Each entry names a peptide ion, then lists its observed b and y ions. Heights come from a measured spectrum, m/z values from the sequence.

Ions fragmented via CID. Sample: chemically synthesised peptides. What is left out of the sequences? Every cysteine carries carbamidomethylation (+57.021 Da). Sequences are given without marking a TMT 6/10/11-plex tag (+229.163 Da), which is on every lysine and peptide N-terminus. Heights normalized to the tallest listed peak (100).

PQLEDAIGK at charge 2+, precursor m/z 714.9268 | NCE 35
BEGIN PEAKS
[376.28] 7 (y1)
[433.30] 31 (y2)
[455.28] 18 (b2)
[546.38] 12 (y3)
[568.37] 15 (b3)
[617.42] 86 (y4)
[697.41] 23 (b4)
[732.45] 18 (y5)
[812.44] 100 (b5)
[861.49] 22 (y6)
[883.47] 23 (b6)
[974.57] 14 (y7)
[996.56] 24 (b7)
[1053.58] 7 (b8)
[1102.63] 2 (y8)
END PEAKS

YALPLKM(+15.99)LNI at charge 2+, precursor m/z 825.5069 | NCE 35
BEGIN PEAKS
[393.23] 33 (b1)
[464.27] 67 (b2)
[572.88] 33 (b6++)
[577.35] 100 (b3)
[646.40] 33 (b7++)
[702.94] 50 (b8++)
[759.96] 100 (b9++)
[1073.66] 100 (y7)
[1186.74] 17 (y8)
END PEAKS

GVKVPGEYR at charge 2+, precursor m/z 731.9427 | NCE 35
BEGIN PEAKS
[287.19] 6 (b1)
[338.18] 82 (y2)
[386.26] 6 (b2)
[421.80] 10 (b4++)
[467.22] 1 (y3)
[498.83] 2 (b6++)
[524.25] 2 (y4)
[539.32] 4 (y7++)
[563.36] 22 (b7++)
[588.85] 8 (y8++)
[621.30] 35 (y5)
[644.89] 22 (b8++)
[720.37] 9 (y6)
[743.52] 29 (b3)
[842.59] 51 (b4)
[996.66] 4 (b6)
[1077.63] 11 (y7)
[1125.70] 100 (b7)
[1176.69] 3 (y8)
[1288.77] 18 (b8)
END PEAKS

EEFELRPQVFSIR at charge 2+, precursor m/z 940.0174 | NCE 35
BEGIN PEAKS
[288.20] 2 (y2)
[359.21] 12 (b1)
[375.24] 3 (y3)
[488.26] 25 (b2)
[501.80] 1 (y8++)
[522.30] 6 (y4)
[558.34] 18 (y9++)
[621.37] 5 (y5)
[622.86] 3 (y10++)
[629.84] 1 (b8++)
[635.32] 16 (b3)
[679.37] 6 (b9++)
[696.39] 50 (y11++)
[749.43] 1 (y6)
[752.90] 11 (b10++)
[760.91] 100 (y12++)
[764.37] 70 (b4)
[796.42] 25 (b11++)
[846.48] 80 (y7)
[852.96] 48 (b12++)
[877.45] 17 (b5)
[1002.58] 4 (y8)
[1033.55] 26 (b6)
[1115.67] 37 (y9)
[1244.71] 2 (y10)
[1258.66] 3 (b8)
[1357.73] 3 (b9)
[1391.78] 6 (y11)
[1504.80] 8 (b10)
[1520.82] 3 (y12)
[1591.83] 6 (b11)
[1704.92] 22 (b12)
END PEAKS

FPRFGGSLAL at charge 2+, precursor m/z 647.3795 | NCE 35
BEGIN PEAKS
[203.14] 3 (y2)
[316.22] 7 (y3)
[377.24] 35 (b1)
[410.74] 3 (y8++)
[417.74] 2 (b5++)
[446.26] 2 (b6++)
[459.26] 1 (y9++)
[460.28] 1 (y5)
[474.29] 2 (b2)
[489.77] 31 (b7++)
[517.30] 4 (y6)
[546.31] 78 (b8++)
[581.83] 100 (b9++)
[630.39] 5 (b3)
[664.37] 2 (y7)
[777.46] 1 (b4)
[820.47] 2 (y8)
[834.48] 1 (b5)
[891.50] 2 (b6)
[917.52] 94 (y9)
[978.54] 7 (b7)
[1091.62] 13 (b8)
[1162.66] 5 (b9)
END PEAKS

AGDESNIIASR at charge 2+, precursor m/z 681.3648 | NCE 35
BEGIN PEAKS
[262.15] 2 (y2)
[301.21] 8 (b1)
[333.19] 4 (y3)
[358.23] 5 (b2)
[446.27] 7 (y4)
[473.26] 99 (b3)
[559.36] 5 (y5)
[602.30] 23 (b4)
[673.40] 7 (y6)
[689.33] 2 (b5)
[760.43] 27 (y7)
[803.37] 37 (b6)
[889.47] 100 (y8)
[916.46] 37 (b7)
[1004.50] 5 (y9)
[1029.54] 26 (b8)
[1061.52] 20 (y10)
[1100.58] 14 (b9)
[1187.61] 13 (b10)
END PEAKS

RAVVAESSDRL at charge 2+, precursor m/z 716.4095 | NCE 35
BEGIN PEAKS
[288.20] 32 (y2)
[289.15] 2 (y5++)
[386.27] 11 (b1)
[428.27] 3 (b6++)
[457.31] 3 (b2)
[471.78] 3 (b7++)
[488.26] 1 (y9++)
[490.26] 2 (y4)
[515.30] 2 (b8++)
[523.78] 1 (y10++)
[556.38] 3 (b3)
[572.81] 22 (b9++)
[577.29] 41 (y5)
[650.86] 100 (b10++)
[655.45] 7 (b4)
[706.34] 3 (y6)
[726.48] 6 (b5)
[777.37] 4 (y7)
[855.52] 43 (b6)
[876.44] 3 (y8)
[942.56] 2 (b7)
[975.51] 6 (y9)
[1029.59] 3 (b8)
[1046.55] 28 (y10)
[1144.62] 78 (b9)
END PEAKS

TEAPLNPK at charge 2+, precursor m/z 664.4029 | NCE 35
BEGIN PEAKS
[331.22] 11 (b1)
[376.28] 21 (y1)
[399.26] 1 (y5++)
[434.78] 1 (y6++)
[460.26] 61 (b2)
[473.33] 100 (y2)
[531.30] 70 (b3)
[587.37] 19 (y3)
[628.35] 7 (b4)
[700.46] 5 (y4)
[741.43] 20 (b5)
[797.51] 81 (y5)
[855.48] 66 (b6)
[868.55] 36 (y6)
[952.53] 3 (b7)
[997.59] 13 (y7)
END PEAKS

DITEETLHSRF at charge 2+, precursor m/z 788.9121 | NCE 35
BEGIN PEAKS
[322.19] 2 (y2)
[345.20] 49 (b1)
[409.22] 10 (y3)
[458.28] 26 (b2)
[546.28] 21 (y4)
[559.33] 15 (b3)
[560.28] 3 (y9++)
[584.81] 15 (b8++)
[616.82] 2 (y10++)
[628.32] 19 (b9++)
[659.36] 19 (y5)
[688.37] 50 (b4)
[706.37] 100 (b10++)
[760.41] 57 (y6)
[817.41] 47 (b5)
[889.45] 37 (y7)
[918.46] 25 (b6)
[1018.50] 18 (y8)
[1031.55] 33 (b7)
[1119.54] 41 (y9)
[1168.60] 14 (b8)
[1232.63] 43 (y10)
[1255.64] 5 (b9)
END PEAKS